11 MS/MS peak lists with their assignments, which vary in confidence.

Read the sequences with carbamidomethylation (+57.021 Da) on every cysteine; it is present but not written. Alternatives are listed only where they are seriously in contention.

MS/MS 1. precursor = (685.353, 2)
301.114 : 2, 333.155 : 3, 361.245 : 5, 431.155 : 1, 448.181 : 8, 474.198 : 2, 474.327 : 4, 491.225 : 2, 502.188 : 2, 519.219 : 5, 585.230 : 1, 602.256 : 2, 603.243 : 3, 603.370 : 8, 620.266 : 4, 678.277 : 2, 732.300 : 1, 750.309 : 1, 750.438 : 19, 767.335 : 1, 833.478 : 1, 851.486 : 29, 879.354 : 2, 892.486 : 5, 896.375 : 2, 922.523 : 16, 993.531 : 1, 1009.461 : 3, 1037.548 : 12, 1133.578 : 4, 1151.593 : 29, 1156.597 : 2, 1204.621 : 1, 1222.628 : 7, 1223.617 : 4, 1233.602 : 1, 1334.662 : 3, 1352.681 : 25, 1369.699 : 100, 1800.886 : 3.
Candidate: FANDATFEIK[+86.0368]K (0.90)
Peak labels:
301.114 : 2 [int(AND)], 333.155 : 3 [b3], 361.245 : 5 [y2], 431.155 : 1 [b4-NH3], 448.181 : 8 [b4], 474.198 : 2 [?], 474.327 : 4 [y3], 491.225 : 2 [a5], 502.188 : 2 [b5-NH3], 519.219 : 5 [b5], 585.230 : 1 [?], 602.256 : 2 [b6-H2O], 603.243 : 3 [b6-NH3], 603.370 : 8 [y4], 620.266 : 4 [b6], 678.277 : 2 [?], 732.300 : 1 [?], 750.309 : 1 [b7-NH3], 750.438 : 19 [y5], 767.335 : 1 [b7], 833.478 : 1 [y6-H2O], 851.486 : 29 [y6], 879.354 : 2 [b8-NH3], 892.486 : 5 [?], 896.375 : 2 [b8], 922.523 : 16 [y7], 993.531 : 1 [?], 1009.461 : 3 [b9], 1037.548 : 12 [y8], 1133.578 : 4 [y9-H2O], 1151.593 : 29 [y9], 1156.597 : 2 [?], 1204.621 : 1 [y10-H2O], 1222.628 : 7 [y10], 1223.617 : 4 [?], 1233.602 : 1 [?], 1334.662 : 3 [?], 1352.681 : 25 [?], 1369.699 : 100 [prec], 1800.886 : 3 [?].

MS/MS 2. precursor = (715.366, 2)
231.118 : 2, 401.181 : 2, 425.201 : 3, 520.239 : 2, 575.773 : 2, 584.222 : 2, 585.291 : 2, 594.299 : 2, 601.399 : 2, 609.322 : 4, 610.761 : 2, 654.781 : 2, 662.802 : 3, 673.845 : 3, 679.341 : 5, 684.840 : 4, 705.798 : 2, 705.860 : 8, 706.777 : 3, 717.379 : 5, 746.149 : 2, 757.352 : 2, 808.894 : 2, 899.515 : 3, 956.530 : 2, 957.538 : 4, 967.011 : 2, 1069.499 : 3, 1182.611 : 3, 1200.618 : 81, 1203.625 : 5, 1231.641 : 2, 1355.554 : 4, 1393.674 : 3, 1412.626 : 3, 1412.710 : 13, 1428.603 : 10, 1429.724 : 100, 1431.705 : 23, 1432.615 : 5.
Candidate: no confident match

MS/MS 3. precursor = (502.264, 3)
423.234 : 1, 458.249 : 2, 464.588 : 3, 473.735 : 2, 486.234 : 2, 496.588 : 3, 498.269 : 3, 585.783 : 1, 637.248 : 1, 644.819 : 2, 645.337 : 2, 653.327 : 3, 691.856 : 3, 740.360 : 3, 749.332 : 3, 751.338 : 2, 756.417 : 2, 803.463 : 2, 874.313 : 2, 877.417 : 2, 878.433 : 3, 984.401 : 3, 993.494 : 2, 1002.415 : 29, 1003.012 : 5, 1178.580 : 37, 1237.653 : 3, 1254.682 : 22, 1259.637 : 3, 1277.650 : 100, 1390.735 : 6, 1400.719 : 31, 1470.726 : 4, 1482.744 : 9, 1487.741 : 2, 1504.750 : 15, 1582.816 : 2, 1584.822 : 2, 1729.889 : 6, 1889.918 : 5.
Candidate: NLVSK[+86.0368]HSETFTR (0.85) / none of these (0.15)
Peak labels:
423.234 : 1 [y3], 458.249 : 2 [?], 464.588 : 3 [?], 473.735 : 2 [?], 486.234 : 2 [?], 496.588 : 3 [prec-NH3+++], 498.269 : 3 [?], 585.783 : 1 [?], 637.248 : 1 [?], 644.819 : 2 [?], 645.337 : 2 [?], 653.327 : 3 [y5], 691.856 : 3 [?], 740.360 : 3 [y6], 749.332 : 3 [?], 751.338 : 2 [?], 756.417 : 2 [?], 803.463 : 2 [?], 874.313 : 2 [?], 877.417 : 2 [y7], 878.433 : 3 [?], 984.401 : 3 [?], 993.494 : 2 [?], 1002.415 : 29 [?], 1003.012 : 5 [?], 1178.580 : 37 [y9], 1237.653 : 3 [?], 1254.682 : 22 [?], 1259.637 : 3 [y10-H2O], 1277.650 : 100 [y10], 1390.735 : 6 [y11], 1400.719 : 31 [?], 1470.726 : 4 [?], 1482.744 : 9 [?], 1487.741 : 2 [?], 1504.750 : 15 [?], 1582.816 : 2 [?], 1584.822 : 2 [?], 1729.889 : 6 [?], 1889.918 : 5 [?].

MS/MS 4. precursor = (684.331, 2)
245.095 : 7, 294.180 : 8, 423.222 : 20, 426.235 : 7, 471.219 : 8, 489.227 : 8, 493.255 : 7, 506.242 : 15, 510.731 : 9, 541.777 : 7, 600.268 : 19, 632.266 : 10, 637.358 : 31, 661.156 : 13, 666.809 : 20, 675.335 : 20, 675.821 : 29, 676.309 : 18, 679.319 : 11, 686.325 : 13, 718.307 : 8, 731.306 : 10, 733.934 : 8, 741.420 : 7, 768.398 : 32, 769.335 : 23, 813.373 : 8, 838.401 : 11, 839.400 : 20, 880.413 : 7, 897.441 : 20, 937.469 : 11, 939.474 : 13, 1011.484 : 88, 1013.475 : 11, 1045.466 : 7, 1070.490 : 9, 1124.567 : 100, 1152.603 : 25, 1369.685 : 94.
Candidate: DQLNEMK[+86.0368]EFK (0.90)
Peak labels:
245.095 : 7 [?], 294.180 : 8 [y2], 423.222 : 20 [y3], 426.235 : 7 [?], 471.219 : 8 [b4], 489.227 : 8 [?], 493.255 : 7 [?], 506.242 : 15 [y7++], 510.731 : 9 [?], 541.777 : 7 [?], 600.268 : 19 [b5], 632.266 : 10 [?], 637.358 : 31 [y4], 661.156 : 13 [?], 666.809 : 20 [?], 675.335 : 20 [?], 675.821 : 29 [prec-NH3++], 676.309 : 18 [?], 679.319 : 11 [?], 686.325 : 13 [?], 718.307 : 8 [?], 731.306 : 10 [b6], 733.934 : 8 [?], 741.420 : 7 [?], 768.398 : 32 [y5], 769.335 : 23 [?], 813.373 : 8 [?], 838.401 : 11 [?], 839.400 : 20 [?], 880.413 : 7 [y6-NH3], 897.441 : 20 [y6], 937.469 : 11 [?], 939.474 : 13 [?], 1011.484 : 88 [y7], 1013.475 : 11 [?], 1045.466 : 7 [?], 1070.490 : 9 [?], 1124.567 : 100 [y8], 1152.603 : 25 [?], 1369.685 : 94 [?].

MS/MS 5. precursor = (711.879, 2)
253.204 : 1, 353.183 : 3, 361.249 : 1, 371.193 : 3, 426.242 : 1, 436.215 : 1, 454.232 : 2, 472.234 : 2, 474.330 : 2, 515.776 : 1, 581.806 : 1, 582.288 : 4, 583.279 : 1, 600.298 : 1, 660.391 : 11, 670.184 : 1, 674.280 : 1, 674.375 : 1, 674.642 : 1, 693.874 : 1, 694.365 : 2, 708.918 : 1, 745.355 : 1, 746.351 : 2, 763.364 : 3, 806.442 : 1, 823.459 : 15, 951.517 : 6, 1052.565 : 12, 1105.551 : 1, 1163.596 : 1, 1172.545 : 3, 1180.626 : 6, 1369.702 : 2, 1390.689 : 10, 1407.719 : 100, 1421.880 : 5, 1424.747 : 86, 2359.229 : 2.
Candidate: ELQTQYDALK[+86.0368]K (0.90)
Peak labels:
253.204 : 1 [?], 353.183 : 3 [b3-H2O], 361.249 : 1 [y2], 371.193 : 3 [b3], 426.242 : 1 [?], 436.215 : 1 [?], 454.232 : 2 [b4-H2O], 472.234 : 2 [?], 474.330 : 2 [y3], 515.776 : 1 [?], 581.806 : 1 [y9-H2O++], 582.288 : 4 [b5-H2O], 583.279 : 1 [b5-NH3], 600.298 : 1 [b5], 660.391 : 11 [y5], 670.184 : 1 [?], 674.280 : 1 [?], 674.375 : 1 [?], 674.642 : 1 [?], 693.874 : 1 [?], 694.365 : 2 [?], 708.918 : 1 [?], 745.355 : 1 [b6-H2O], 746.351 : 2 [?], 763.364 : 3 [b6], 806.442 : 1 [?], 823.459 : 15 [y6], 951.517 : 6 [y7], 1052.565 : 12 [y8], 1105.551 : 1 [?], 1163.596 : 1 [y9-NH3], 1172.545 : 3 [?], 1180.626 : 6 [y9], 1369.702 : 2 [?], 1390.689 : 10 [?], 1407.719 : 100 [?], 1421.880 : 5 [?], 1424.747 : 86 [?], 2359.229 : 2 [?].

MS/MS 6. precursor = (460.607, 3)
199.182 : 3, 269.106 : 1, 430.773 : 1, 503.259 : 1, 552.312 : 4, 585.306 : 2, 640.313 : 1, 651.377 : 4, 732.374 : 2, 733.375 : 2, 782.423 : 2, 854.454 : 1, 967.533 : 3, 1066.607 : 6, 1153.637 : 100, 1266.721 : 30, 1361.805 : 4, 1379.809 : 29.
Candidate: LLSVLK[+86.0368]HMPQK (0.90)
Peak labels:
199.182 : 3 [a2], 269.106 : 1 [int(HM)], 430.773 : 1 [?], 503.259 : 1 [y4], 552.312 : 4 [?], 585.306 : 2 [?], 640.313 : 1 [?], 651.377 : 4 [?], 732.374 : 2 [?], 733.375 : 2 [?], 782.423 : 2 [?], 854.454 : 1 [y6], 967.533 : 3 [y7], 1066.607 : 6 [y8], 1153.637 : 100 [y9], 1266.721 : 30 [y10], 1361.805 : 4 [?], 1379.809 : 29 [prec].

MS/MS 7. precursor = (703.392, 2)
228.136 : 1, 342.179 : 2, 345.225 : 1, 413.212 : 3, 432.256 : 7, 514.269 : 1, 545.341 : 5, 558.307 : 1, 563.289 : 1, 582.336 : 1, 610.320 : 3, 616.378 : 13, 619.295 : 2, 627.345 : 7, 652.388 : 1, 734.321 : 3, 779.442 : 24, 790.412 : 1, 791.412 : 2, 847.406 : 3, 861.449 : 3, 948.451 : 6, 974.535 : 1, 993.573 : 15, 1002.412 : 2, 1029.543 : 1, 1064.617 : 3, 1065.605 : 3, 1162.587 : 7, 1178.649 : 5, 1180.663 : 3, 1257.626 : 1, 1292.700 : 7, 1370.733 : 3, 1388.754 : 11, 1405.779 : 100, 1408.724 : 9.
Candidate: LNNAK[+86.0368]YAISVAR (0.90)
Peak labels:
228.136 : 1 [b2], 342.179 : 2 [b3], 345.225 : 1 [y3], 413.212 : 3 [b4], 432.256 : 7 [y4], 514.269 : 1 [?], 545.341 : 5 [y5], 558.307 : 1 [?], 563.289 : 1 [?], 582.336 : 1 [?], 610.320 : 3 [b5-NH3], 616.378 : 13 [y6], 619.295 : 2 [?], 627.345 : 7 [b5], 652.388 : 1 [?], 734.321 : 3 [?], 779.442 : 24 [y7], 790.412 : 1 [b6], 791.412 : 2 [?], 847.406 : 3 [?], 861.449 : 3 [b7], 948.451 : 6 [?], 974.535 : 1 [b8], 993.573 : 15 [y8], 1002.412 : 2 [?], 1029.543 : 1 [?], 1064.617 : 3 [y9], 1065.605 : 3 [?], 1162.587 : 7 [?], 1178.649 : 5 [y10], 1180.663 : 3 [?], 1257.626 : 1 [?], 1292.700 : 7 [y11], 1370.733 : 3 [?], 1388.754 : 11 [?], 1405.779 : 100 [prec], 1408.724 : 9 [?].

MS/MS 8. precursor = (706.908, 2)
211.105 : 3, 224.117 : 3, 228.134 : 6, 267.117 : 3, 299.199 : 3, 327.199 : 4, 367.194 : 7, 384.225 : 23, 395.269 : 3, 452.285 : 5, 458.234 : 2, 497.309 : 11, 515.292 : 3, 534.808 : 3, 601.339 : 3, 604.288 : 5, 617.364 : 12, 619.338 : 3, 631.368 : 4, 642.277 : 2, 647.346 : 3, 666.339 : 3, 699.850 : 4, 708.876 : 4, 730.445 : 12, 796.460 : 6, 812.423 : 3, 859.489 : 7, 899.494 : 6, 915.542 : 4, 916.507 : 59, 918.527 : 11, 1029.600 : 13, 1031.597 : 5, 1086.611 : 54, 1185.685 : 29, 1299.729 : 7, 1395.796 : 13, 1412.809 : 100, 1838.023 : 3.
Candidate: INVGIGEIK[+86.0368]DIR (0.90)
Peak labels:
211.105 : 3 [b2-NH3], 224.117 : 3 [?], 228.134 : 6 [b2], 267.117 : 3 [?], 299.199 : 3 [?], 327.199 : 4 [b3], 367.194 : 7 [b4-NH3], 384.225 : 23 [b4], 395.269 : 3 [?], 452.285 : 5 [?], 458.234 : 2 [?], 497.309 : 11 [b5], 515.292 : 3 [y8++], 534.808 : 3 [y9-H2O++], 601.339 : 3 [?], 604.288 : 5 [?], 617.364 : 12 [y4], 619.338 : 3 [?], 631.368 : 4 [?], 642.277 : 2 [?], 647.346 : 3 [?], 666.339 : 3 [b7-NH3], 699.850 : 4 [?], 708.876 : 4 [?], 730.445 : 12 [y5], 796.460 : 6 [b8], 812.423 : 3 [?], 859.489 : 7 [y6], 899.494 : 6 [y7-NH3], 915.542 : 4 [?], 916.507 : 59 [y7], 918.527 : 11 [?], 1029.600 : 13 [y8], 1031.597 : 5 [?], 1086.611 : 54 [y9], 1185.685 : 29 [y10], 1299.729 : 7 [y11], 1395.796 : 13 [?], 1412.809 : 100 [prec], 1838.023 : 3 [?].

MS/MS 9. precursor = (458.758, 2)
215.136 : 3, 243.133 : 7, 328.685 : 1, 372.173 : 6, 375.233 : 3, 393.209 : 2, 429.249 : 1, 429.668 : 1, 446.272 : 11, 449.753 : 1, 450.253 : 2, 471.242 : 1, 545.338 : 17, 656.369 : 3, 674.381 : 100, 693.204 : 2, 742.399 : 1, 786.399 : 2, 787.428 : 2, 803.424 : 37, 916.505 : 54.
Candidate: LEEVAK[+72.0211]R (0.75) / none of these (0.25)
Peak labels:
215.136 : 3 [a2], 243.133 : 7 [b2], 328.685 : 1 [y5-H2O++], 372.173 : 6 [b3], 375.233 : 3 [y2], 393.209 : 2 [y6-H2O++], 429.249 : 1 [y3-NH3], 429.668 : 1 [?], 446.272 : 11 [y3], 449.753 : 1 [prec-H2O++], 450.253 : 2 [?], 471.242 : 1 [b4], 545.338 : 17 [y4], 656.369 : 3 [y5-H2O], 674.381 : 100 [y5], 693.204 : 2 [?], 742.399 : 1 [b6], 786.399 : 2 [y6-NH3], 787.428 : 2 [?], 803.424 : 37 [y6], 916.505 : 54 [prec].

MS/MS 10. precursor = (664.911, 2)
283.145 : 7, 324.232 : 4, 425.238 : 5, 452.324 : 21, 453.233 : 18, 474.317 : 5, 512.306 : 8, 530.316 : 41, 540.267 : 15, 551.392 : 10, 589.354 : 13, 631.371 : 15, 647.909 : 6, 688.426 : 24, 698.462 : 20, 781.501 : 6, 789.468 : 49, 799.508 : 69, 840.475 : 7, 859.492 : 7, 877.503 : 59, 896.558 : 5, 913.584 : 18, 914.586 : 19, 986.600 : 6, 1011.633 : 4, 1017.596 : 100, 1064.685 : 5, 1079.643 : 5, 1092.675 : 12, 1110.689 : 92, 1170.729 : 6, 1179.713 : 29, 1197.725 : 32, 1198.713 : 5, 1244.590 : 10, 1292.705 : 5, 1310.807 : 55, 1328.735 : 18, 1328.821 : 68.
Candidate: KPLIVFTPK[+86.0368]SL (0.90)
Peak labels:
283.145 : 7 [?], 324.232 : 4 [?], 425.238 : 5 [?], 452.324 : 21 [b4], 453.233 : 18 [?], 474.317 : 5 [?], 512.306 : 8 [y4-H2O], 530.316 : 41 [y4], 540.267 : 15 [?], 551.392 : 10 [b5], 589.354 : 13 [?], 631.371 : 15 [y5], 647.909 : 6 [?], 688.426 : 24 [?], 698.462 : 20 [b6], 781.501 : 6 [b7-H2O], 789.468 : 49 [?], 799.508 : 69 [b7], 840.475 : 7 [?], 859.492 : 7 [y7-H2O], 877.503 : 59 [y7], 896.558 : 5 [b8], 913.584 : 18 [?], 914.586 : 19 [?], 986.600 : 6 [?], 1011.633 : 4 [?], 1017.596 : 100 [?], 1064.685 : 5 [?], 1079.643 : 5 [?], 1092.675 : 12 [b9-H2O], 1110.689 : 92 [b9], 1170.729 : 6 [?], 1179.713 : 29 [b10-H2O], 1197.725 : 32 [b10], 1198.713 : 5 [?], 1244.590 : 10 [?], 1292.705 : 5 [?], 1310.807 : 55 [?], 1328.735 : 18 [?], 1328.821 : 68 [prec].

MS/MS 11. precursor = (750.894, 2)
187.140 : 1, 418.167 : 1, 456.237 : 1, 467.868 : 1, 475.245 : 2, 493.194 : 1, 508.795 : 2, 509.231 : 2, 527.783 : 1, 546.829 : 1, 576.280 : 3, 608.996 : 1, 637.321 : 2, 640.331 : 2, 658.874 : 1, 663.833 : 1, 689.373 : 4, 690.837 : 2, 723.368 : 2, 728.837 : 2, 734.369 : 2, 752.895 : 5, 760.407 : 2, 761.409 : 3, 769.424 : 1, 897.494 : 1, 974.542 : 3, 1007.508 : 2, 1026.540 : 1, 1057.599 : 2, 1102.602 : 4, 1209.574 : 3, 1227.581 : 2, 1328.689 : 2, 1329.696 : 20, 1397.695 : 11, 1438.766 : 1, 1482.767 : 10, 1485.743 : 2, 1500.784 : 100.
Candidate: ATPEQK[+86.0368]ALTYHR (0.40) / none of these (0.60)
Peak labels:
187.140 : 1 [?], 418.167 : 1 [?], 456.237 : 1 [?], 467.868 : 1 [?], 475.245 : 2 [y3], 493.194 : 1 [?], 508.795 : 2 [?], 509.231 : 2 [b5-H2O], 527.783 : 1 [?], 546.829 : 1 [?], 576.280 : 3 [y4], 608.996 : 1 [?], 637.321 : 2 [?], 640.331 : 2 [?], 658.874 : 1 [?], 663.833 : 1 [b11++], 689.373 : 4 [y5], 690.837 : 2 [?], 723.368 : 2 [b6-H2O], 728.837 : 2 [?], 734.369 : 2 [?], 752.895 : 5 [?], 760.407 : 2 [y6], 761.409 : 3 [?], 769.424 : 1 [?], 897.494 : 1 [?], 974.542 : 3 [y7], 1007.508 : 2 [?], 1026.540 : 1 [b9], 1057.599 : 2 [?], 1102.602 : 4 [y8], 1209.574 : 3 [?], 1227.581 : 2 [?], 1328.689 : 2 [y10], 1329.696 : 20 [?], 1397.695 : 11 [?], 1438.766 : 1 [?], 1482.767 : 10 [?], 1485.743 : 2 [?], 1500.784 : 100 [prec].

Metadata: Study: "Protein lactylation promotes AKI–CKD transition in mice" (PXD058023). The material is from Mus musculus. Cleaved with trypsin. The instrument was timsTOF Pro. Multiply charged fragments may be listed at their singly charged m/z, since the data were charge-deconvoluted.